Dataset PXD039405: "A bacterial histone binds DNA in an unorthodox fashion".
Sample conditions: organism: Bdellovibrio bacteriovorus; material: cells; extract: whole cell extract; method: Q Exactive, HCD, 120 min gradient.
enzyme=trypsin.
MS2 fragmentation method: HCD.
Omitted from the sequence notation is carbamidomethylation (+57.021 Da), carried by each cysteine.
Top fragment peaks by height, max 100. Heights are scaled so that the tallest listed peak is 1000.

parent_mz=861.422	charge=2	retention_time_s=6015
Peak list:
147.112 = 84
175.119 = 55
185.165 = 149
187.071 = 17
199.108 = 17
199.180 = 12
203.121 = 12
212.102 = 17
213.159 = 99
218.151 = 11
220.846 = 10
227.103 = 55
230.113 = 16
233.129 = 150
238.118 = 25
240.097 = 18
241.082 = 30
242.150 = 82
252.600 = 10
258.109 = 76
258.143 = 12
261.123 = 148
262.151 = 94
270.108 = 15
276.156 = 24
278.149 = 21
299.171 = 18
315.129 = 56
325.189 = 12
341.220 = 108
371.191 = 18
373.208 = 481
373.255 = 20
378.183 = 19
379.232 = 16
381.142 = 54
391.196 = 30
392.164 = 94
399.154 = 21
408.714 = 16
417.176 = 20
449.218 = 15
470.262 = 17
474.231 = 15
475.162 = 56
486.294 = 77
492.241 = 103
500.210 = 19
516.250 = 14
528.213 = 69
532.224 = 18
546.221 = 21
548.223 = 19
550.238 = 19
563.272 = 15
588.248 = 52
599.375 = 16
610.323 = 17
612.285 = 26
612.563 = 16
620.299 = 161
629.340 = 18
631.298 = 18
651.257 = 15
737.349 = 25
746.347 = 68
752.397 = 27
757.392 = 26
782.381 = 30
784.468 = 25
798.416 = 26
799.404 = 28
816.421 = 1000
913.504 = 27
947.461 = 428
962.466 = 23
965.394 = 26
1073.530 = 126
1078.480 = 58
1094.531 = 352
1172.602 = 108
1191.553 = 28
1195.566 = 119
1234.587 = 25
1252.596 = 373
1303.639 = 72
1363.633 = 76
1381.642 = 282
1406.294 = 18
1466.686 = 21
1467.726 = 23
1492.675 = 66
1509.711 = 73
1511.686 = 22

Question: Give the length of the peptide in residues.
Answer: It contains 15 residues.

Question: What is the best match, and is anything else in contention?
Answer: {"GTPYMVCEGQIIPEK": "probable"}

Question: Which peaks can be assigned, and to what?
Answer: 147.112 y1, 238.118 b3-H2O, 258.143 y2-H2O, 276.156 y2, 373.208 y3, 486.294 y4, 532.224 b5-H2O, 550.238 b5, 599.375 y5, 631.298 b6-H2O, 782.381 y13 2+, 784.468 y7, 913.504 y8, 1073.530 y9, 1172.602 y10, 1303.639 y11, 1466.686 y12
Likely interfering peptide: VLQEGTFMPVGATESR (2+), giving 175.119 y1, 213.159 b2, 262.151 y2, 341.220 b3, 391.196 y3, 470.262 b4, 492.241 y4, 620.299 y6, 816.421 y8, 947.461 y9, 1094.531 y10, 1252.596 y12, 1381.642 y13, 1509.711 y14